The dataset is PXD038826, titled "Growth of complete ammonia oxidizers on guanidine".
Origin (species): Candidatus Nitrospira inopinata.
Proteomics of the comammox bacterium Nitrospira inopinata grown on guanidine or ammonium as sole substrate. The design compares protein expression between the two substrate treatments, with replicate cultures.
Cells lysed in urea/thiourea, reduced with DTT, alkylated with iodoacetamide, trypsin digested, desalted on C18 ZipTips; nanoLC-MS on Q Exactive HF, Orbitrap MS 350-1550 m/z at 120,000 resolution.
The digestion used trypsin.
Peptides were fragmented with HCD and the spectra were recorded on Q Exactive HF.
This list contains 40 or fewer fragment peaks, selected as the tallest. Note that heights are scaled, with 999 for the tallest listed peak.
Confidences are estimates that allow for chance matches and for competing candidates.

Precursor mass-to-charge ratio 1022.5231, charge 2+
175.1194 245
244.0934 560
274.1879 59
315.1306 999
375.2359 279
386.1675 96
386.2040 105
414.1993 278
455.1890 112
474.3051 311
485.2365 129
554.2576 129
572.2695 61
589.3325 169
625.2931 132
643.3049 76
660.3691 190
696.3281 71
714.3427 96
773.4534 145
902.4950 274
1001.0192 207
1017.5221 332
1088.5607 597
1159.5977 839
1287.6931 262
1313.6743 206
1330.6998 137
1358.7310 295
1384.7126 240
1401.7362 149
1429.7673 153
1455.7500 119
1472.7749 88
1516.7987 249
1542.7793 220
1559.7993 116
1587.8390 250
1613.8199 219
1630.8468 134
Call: DQAVASAAK[+43.0058]AADELADVTVR - 90%
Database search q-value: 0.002
Protein match: Putative Efflux transporter, membrane fusion protein (NITINOP_0488, A0A0S4KQK5)
Location: 279-298
Peak assignments:
175.1194  y1
244.0934  b2
274.1879  y2
315.1306  b3
375.2359  y3
386.2040  a4
414.1993  b4
474.3051  y4
485.2365  b5
554.2576  b6-H2O
572.2695  b6
589.3325  y5
625.2931  b7-H2O
643.3049  b7
660.3691  y6
696.3281  b8-H2O
714.3427  b8
773.4534  y7
902.4950  y8
1017.5221  y9
1088.5607  y10
1159.5977  y11
1313.6743  y12-NH3
1330.6998  y12
1384.7126  y13-NH3
1401.7362  y13
1455.7500  y14-NH3
1472.7749  y14
1542.7793  y15-NH3
1559.7993  y15
1613.8199  y16-NH3
1630.8468  y16